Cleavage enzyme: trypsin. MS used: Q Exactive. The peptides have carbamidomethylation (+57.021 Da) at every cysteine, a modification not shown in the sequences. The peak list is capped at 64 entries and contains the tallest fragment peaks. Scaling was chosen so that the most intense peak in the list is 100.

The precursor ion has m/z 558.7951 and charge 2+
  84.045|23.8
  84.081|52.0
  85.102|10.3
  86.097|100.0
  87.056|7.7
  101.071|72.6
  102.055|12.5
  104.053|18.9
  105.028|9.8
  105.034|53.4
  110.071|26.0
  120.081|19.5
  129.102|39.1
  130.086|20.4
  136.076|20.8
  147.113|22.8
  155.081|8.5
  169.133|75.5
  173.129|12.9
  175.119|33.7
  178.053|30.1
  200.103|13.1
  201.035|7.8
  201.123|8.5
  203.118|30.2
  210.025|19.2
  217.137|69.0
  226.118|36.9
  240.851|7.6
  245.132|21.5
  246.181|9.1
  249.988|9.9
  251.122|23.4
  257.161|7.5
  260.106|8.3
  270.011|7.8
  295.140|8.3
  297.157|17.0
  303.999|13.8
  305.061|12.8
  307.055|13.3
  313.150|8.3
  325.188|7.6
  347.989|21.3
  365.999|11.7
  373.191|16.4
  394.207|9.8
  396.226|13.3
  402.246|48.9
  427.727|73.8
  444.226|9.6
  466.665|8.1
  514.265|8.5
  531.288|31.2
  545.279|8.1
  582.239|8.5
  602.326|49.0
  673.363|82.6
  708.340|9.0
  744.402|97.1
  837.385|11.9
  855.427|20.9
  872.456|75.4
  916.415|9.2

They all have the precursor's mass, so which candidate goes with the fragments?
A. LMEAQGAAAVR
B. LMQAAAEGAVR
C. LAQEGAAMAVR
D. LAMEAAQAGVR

Candidate B, LMQAAAEGAVR. Count of matched b and y ions: 3 for A, 10 for B, 1 for C and 2 for D.

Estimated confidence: 0.99
What each peak is: 84.045 = imm(E-H2O) | 86.097 = imm(L/I) | 101.071 = imm(Q) | 102.055 = imm(E) | 104.053 = imm(M) | 175.119 = y1 | 200.103 = int(QA) | 217.137 = a2 | 245.132 = b2 | 257.161 = y2-NH3 | 260.106 = int(MQ) | 373.191 = b3 | 402.246 = y4 | 427.727 = y9-H2O^2+ | 444.226 = b4 | 514.265 = y5-NH3 | 531.288 = y5 | 602.326 = y6 | 673.363 = y7 | 744.402 = y8 | 855.427 = y9-NH3 | 872.456 = y9